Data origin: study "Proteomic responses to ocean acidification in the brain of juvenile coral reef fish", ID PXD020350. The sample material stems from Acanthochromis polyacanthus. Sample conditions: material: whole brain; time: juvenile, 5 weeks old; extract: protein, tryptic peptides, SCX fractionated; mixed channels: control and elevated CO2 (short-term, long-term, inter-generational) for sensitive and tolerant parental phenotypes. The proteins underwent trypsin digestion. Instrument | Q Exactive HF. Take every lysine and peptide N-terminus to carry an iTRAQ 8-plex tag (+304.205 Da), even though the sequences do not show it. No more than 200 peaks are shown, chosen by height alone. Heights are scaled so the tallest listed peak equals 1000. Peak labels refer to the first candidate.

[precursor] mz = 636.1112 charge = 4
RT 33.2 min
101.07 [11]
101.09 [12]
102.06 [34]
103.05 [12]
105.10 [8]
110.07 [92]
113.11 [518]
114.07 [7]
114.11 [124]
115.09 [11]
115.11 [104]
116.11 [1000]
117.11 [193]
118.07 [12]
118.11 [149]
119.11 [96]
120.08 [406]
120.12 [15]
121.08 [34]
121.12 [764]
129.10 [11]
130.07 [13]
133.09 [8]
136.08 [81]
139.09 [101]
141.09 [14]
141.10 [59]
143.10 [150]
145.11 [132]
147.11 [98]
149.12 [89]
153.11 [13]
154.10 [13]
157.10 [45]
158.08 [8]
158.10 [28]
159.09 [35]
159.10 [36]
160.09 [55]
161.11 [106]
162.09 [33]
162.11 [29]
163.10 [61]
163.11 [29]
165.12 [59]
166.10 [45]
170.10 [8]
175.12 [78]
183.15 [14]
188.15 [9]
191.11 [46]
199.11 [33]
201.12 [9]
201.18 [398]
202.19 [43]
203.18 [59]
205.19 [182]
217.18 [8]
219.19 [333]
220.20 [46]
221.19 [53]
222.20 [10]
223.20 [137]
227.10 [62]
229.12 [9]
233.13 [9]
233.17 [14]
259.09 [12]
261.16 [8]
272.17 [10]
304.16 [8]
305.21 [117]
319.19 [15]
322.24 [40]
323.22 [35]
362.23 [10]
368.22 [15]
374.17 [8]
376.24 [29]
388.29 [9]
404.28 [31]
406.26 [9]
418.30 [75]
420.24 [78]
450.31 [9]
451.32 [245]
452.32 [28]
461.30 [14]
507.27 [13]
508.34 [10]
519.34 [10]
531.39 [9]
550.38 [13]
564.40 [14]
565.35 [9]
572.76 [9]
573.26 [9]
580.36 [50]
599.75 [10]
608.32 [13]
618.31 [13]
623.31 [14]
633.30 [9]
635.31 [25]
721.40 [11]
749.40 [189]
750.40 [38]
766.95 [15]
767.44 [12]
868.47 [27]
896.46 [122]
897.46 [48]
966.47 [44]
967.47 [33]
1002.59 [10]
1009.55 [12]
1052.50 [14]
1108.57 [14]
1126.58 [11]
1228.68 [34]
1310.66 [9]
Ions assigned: y1+ +K = 451.32, y2+ +E = 580.36, y7++ = 766.95, b1+ +D = 420.24, b2+ +S = 507.27, b4+ +EL = 749.40, b5+ +F = 896.46, b6+ +L = 1009.55, a3+ = 608.32, a4+ = 721.40, a5+ = 868.47, E immonium = 102.06, cleaved tag = 305.21, reporter ion = 113.11, reporter ion = 114.11, reporter ion = 115.11, reporter ion = 116.11, reporter ion = 117.11, reporter ion = 118.11, reporter ion = 119.11, reporter ion = 120.12, reporter ion = 121.12, y1+ isotope = 452.32, b4+ isotope = 750.40, b5+ isotope = 897.46
Peptide: DSELFLPEFFKEK (prob. 0.99)
Modifications: only the fixed ones
Elemental formula: C99[13C]21H185N24[15N]3O32
Calculated monoisotopic mass: 2540.4295 Da
Precursor error: -5.4 ppm
Cleavages seen: 7 of 12
Protein match: Potassium channel tetramerisation domain containing 12.2 (A0A3Q1GVS3)
Location: 78-90
Species: Acanthochromis polyacanthus